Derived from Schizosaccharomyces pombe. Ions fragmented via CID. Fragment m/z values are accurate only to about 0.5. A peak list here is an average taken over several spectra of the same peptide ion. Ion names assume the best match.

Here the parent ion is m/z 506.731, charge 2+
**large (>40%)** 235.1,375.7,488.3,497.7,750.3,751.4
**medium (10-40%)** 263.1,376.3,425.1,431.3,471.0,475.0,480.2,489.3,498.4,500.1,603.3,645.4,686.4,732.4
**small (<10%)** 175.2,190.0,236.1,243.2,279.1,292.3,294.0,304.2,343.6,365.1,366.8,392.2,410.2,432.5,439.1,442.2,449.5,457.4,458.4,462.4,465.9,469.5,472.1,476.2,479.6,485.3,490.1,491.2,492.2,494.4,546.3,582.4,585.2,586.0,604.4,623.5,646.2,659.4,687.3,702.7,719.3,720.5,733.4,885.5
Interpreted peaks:
  294.0 y2
  431.3 y3
  546.3 y4
  603.3 y5
  750.3 y6
  375.7 y6^2
  425.1 y7^2
  263.1 b2
  410.2 b3
  582.4 b5
  719.3 b6
  585.2 y5-18
  732.4 y6-18
  366.8 y6-18^2
  392.2 b3-18
  235.1 a2
  497.7 precursor-18^2
  604.4 y5 13C
  751.4 y6 13C
Call: YVFGDHM(ox)K, probability 0.99
Modified residues: oxidation on M7 | Elemental formula: C46H65N11O13S | Monoisotopic mass: 1011.4484 Da | Protein: Mitochondrial import inner membrane translocase subunit tim21 (tim21, O94618) | Position in protein: 117-124 | Protein's organism: Schizosaccharomyces pombe | Order not shown by the fragments: M7-K8